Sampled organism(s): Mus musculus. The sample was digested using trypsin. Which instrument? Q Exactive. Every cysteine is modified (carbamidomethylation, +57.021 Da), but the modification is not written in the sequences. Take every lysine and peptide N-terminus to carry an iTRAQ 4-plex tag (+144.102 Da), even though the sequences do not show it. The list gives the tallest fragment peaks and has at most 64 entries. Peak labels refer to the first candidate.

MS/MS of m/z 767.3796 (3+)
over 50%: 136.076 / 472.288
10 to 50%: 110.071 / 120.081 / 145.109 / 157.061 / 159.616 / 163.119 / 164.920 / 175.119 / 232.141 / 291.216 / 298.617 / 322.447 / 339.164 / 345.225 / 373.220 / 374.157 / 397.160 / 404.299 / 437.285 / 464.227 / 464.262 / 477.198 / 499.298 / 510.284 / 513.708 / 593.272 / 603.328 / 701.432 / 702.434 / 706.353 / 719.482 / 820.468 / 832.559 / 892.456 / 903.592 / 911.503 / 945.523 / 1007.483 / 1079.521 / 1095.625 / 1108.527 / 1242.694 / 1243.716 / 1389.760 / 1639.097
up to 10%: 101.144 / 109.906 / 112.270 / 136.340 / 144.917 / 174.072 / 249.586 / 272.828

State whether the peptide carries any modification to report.
None.

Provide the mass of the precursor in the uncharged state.
Taking the proton mass 1.00728 off the m/z and then multiplying by 3 gives 2299.117 Da.

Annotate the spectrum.
136.076 = immonium Y; 145.109 = whole tag; 175.119 = y1; 232.141 = y2; 345.225 = a2; 373.220 = b2; 464.227 = y4; 472.288 = b3; 477.198 = internal PTYD; 593.272 = y5; 603.328 = b4; 706.353 = y6; 892.456 = y8; 1007.483 = y9; 1079.521 = b8; 1108.527 = y10

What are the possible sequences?
1) DIVMPTYDLTDSVLETMGR (confidence 99%)

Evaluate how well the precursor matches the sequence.
The error is -1.2 ppm, given a calculated m/z of 767.3805.

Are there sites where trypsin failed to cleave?
No missed sites.

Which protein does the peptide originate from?
Protein O-glucosyltransferase 2 (Poglut2, Q9JHP7), residues 264 to 282.